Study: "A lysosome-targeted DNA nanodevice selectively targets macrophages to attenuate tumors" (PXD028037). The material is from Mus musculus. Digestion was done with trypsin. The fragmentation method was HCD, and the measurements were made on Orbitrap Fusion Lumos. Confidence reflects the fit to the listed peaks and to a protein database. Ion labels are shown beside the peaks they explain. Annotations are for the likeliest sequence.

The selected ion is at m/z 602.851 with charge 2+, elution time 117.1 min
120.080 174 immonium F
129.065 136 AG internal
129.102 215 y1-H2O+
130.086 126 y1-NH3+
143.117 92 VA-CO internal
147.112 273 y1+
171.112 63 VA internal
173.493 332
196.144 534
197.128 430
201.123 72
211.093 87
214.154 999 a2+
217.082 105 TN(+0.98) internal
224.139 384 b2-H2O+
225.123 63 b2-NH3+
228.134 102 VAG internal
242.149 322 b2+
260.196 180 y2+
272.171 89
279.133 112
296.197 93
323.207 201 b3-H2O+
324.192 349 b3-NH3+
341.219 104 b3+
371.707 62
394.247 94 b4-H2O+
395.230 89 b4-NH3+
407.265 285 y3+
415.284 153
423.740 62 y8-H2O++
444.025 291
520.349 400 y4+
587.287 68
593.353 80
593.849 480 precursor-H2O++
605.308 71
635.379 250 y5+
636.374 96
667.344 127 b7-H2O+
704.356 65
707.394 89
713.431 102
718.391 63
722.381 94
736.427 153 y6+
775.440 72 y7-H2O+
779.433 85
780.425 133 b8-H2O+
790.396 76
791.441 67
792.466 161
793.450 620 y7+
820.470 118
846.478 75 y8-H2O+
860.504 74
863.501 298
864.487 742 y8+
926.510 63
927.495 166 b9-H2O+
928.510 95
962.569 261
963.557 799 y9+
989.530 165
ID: QIVAGTN(+0.98)LFIK - firm
Modified residues: deamidation on N7
Matched intensity: 65%
Cleavages seen: 9 of 10
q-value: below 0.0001
Source protein: Cystatin-B (Cstb, Q62426)
Taxon: Mus musculus